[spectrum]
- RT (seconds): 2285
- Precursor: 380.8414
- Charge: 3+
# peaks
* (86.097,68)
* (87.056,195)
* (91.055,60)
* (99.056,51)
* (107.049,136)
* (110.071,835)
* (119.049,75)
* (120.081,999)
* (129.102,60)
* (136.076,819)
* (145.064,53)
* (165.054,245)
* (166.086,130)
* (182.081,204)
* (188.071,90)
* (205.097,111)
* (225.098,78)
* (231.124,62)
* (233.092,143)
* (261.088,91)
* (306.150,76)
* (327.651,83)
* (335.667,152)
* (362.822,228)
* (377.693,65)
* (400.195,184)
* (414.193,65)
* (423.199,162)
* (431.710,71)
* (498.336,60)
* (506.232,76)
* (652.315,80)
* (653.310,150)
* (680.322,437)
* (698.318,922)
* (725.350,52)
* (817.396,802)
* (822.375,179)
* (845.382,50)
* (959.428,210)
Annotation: {"y1 +Y": 182.081, "b2 +HS": 225.098, "b5(2+) +ERT": 306.150, "b6 +S": 698.318, "b7 +F": 845.382, "b7(2+)": 423.199, "b8 +N": 959.428, "b6-H2O": 680.322, "b7-H2O(2+)": 414.193, "a7": 817.396, "immonium N": 87.056, "immonium H": 110.071, "immonium F": 120.081, "immonium Y": 136.076}
Best match: HSERTSFNY 99%
Formula: C49H69N15O17 | Calculated mass: 1139.4996 Da | Bond coverage: 5 of 8 | Protein: NAD(P)H dehydrogenase [quinone] 1 (NQO1, P15559) | Residues: 12-20 | Neutral mass: 1139.502 Da | Residues the ladder does not order: H1-S2, E3-T5

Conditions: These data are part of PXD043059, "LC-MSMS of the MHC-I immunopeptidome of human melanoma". The origin of the sample is Homo sapiens. The workflow contained no protease digestion step. The instrument was orbitrap.